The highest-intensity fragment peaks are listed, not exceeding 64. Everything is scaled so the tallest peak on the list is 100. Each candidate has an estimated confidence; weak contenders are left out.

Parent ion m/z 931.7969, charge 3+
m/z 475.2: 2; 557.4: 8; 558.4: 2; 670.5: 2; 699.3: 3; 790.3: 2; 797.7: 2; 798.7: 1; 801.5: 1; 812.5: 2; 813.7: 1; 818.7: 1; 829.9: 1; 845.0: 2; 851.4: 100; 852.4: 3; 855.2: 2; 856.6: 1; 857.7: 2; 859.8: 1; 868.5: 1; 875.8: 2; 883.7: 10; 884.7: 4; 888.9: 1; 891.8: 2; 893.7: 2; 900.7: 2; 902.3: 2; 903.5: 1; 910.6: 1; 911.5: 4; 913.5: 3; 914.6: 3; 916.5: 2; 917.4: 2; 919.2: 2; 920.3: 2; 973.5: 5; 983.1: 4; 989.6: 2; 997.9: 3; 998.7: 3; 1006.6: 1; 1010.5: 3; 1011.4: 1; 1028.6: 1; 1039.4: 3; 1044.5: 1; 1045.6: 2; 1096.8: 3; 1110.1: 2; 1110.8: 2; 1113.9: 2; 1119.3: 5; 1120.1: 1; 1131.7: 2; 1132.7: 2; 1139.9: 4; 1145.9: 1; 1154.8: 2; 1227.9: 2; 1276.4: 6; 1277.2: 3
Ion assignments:
  851.4 y24+++
  883.7 y17++
  557.4 y5
  1276.4 y24++
  1119.3 b21++
  973.5 y9
  1096.8 y21++
  699.3 b6-H2O
  1010.5 b9-H2O
  1039.4 y20++
  670.5 y6
  812.5 b7-H2O
  875.8 b16++
  558.4 y5 isotope
  1011.4 b9-H2O isotope
Peptide: EIPM[Oxidation]DDLVVGDIVHLSAGDMIPADVR (prob. 50%) / ELPM[Oxidation]DDLVVGDIVHLSAGDMIPADVR (prob. 50%)
Mass alone cannot separate the I and L versions.
Precursor neutral mass: 2792.369 Da

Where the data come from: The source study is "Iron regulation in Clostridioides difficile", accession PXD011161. This one is from Clostridioides difficile 050-P50-2011. The protease here was trypsin. The instrument in this experiment was LTQ Orbitrap Elite; ions were fragmented by CID. Expect fragment mass errors of up to 0.5 m/z.